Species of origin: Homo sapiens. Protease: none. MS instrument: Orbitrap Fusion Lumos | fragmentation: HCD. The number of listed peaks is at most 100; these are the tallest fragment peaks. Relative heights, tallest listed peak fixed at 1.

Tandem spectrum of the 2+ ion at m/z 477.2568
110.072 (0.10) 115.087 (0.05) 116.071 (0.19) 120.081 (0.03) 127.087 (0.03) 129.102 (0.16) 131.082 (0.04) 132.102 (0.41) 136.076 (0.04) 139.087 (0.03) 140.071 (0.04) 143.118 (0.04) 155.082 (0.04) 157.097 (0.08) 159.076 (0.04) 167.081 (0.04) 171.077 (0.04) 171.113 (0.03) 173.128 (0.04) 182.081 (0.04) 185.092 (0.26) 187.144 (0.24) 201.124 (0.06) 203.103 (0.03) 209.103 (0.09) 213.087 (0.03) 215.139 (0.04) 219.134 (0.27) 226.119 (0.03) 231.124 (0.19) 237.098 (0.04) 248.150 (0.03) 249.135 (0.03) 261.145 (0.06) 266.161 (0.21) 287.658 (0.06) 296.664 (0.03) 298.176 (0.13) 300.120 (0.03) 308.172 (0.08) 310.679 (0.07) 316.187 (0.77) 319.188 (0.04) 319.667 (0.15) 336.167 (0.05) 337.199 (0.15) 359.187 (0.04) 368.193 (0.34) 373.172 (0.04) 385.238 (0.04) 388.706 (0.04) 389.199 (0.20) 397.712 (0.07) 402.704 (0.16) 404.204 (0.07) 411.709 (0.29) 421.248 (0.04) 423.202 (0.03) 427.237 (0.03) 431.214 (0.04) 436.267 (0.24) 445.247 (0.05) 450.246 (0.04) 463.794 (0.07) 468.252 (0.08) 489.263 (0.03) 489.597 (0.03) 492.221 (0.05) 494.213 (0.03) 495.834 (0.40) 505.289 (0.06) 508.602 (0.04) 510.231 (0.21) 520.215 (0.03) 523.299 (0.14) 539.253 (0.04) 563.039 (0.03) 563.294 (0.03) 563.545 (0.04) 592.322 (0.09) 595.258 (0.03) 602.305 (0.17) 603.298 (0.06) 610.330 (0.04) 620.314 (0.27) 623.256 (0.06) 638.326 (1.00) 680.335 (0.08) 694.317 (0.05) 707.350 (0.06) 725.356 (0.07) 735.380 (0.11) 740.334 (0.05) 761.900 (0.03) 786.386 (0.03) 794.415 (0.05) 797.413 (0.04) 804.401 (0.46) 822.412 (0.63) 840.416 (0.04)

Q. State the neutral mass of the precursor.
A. By the relation M = (m/z − 1.00728) × 2, M is 952.499 Da.

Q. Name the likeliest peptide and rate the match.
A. KHAVSDPSI
Reliability: 99%

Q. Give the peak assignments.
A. {"H immonium": 110.072, "y1": 132.102, "AV-CO internal": 143.118, "PS-CO internal": 157.097, "PS-H2O internal": 167.081, "AV internal": 171.113, "PS internal": 185.092, "y2-H2O": 201.124, "HA internal": 209.103, "DP internal": 213.087, "y2": 219.134, "b2-H2O": 248.150, "b2-NH3": 249.135, "b2": 266.161, "y3-H2O": 298.176, "SDP internal": 300.120, "HAV internal": 308.172, "y3": 316.187, "b3-H2O": 319.188, "b6^2+": 319.667, "b3": 337.199, "b7-H2O^2+": 359.187, "b7^2+": 368.193, "AVSD internal": 373.172, "b8-H2O^2+": 402.704, "y8-H2O^2+": 404.204, "b8^2+": 411.709, "y4": 431.214, "b4": 436.267, "precursor-H2O^2+": 468.252, "b5-H2O": 505.289, "b5": 523.299, "a6": 610.330, "b6-H2O": 620.314, "b6": 638.326, "b7": 735.380, "a8": 794.415, "b8-H2O": 804.401, "b8": 822.412}

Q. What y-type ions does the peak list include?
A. y1, y2, y3 and y4.

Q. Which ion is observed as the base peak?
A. The ion b6 accounts for m/z 638.326: the first 6 residues (KHAVSD), charge 1+.

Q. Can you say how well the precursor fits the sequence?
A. Calculated m/z 477.2562 implies an error of +1.3 ppm.